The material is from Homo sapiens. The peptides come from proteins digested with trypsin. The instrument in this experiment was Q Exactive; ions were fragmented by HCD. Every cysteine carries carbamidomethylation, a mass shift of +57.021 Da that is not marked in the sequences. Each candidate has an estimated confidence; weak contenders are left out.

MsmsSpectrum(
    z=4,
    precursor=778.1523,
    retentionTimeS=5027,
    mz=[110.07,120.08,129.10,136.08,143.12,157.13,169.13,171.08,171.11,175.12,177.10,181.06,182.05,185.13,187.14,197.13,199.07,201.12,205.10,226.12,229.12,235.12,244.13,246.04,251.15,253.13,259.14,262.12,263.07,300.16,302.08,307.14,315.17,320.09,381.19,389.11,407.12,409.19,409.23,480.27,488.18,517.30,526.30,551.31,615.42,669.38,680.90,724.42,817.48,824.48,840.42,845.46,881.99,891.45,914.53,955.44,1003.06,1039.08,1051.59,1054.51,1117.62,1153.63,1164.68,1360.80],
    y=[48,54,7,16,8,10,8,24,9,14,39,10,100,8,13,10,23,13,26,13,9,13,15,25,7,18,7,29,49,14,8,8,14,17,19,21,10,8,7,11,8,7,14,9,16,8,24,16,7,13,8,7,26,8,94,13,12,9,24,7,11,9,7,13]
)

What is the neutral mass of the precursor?
That works out to 3108.580 Da: (m/z − 1.00728) × 4.

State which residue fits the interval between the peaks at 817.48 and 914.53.
The residue mass of proline (P) is 97.05, which matches the gap of 97.05.

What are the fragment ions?
175.12,y1
615.42,y5
817.48,y7
914.53,y8
1051.59,y9
526.30,y9²⁺
1164.68,y10
1360.80,y12
680.90,y12²⁺
724.42,y13²⁺
824.48,y15²⁺
881.99,y16²⁺
1003.06,y17²⁺
1117.62,y20²⁺
263.07,b2
320.09,b3
407.12,b4
259.14,y2-NH3
517.30,y9-H2O²⁺
199.07,b2-CH4SO
302.08,b3-H2O
389.11,b4-H2O
488.18,b5-H2O
143.12,int. VA-CO
157.13,int. AL-CO
169.13,int. PV-CO
171.11,int. VA
185.13,int. AL
197.13,int. PV
201.12,int. SL
226.12,int. GSV-H2O
229.12,int. LD
235.12,int. HP
244.13,int. GSV
251.15,int. LH
300.16,int. ALD
315.17,int. GSVA
110.07,imm. H

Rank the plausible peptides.
DM(ox)GSVALDAGTAK(gg)DSLSPVLHPSDLILTR
P(correct): 0.99
Close rivals: nothing close

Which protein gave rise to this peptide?
GPN-loop GTPase 1 (GPN1, Q9HCN4), residues 298 to 326.

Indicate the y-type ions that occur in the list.
y1, y5, y7, y8, y9, y10, y12, y13, y15, y16, y17 and y20.

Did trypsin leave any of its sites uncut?
There are none.

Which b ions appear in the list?
b2, b3 and b4.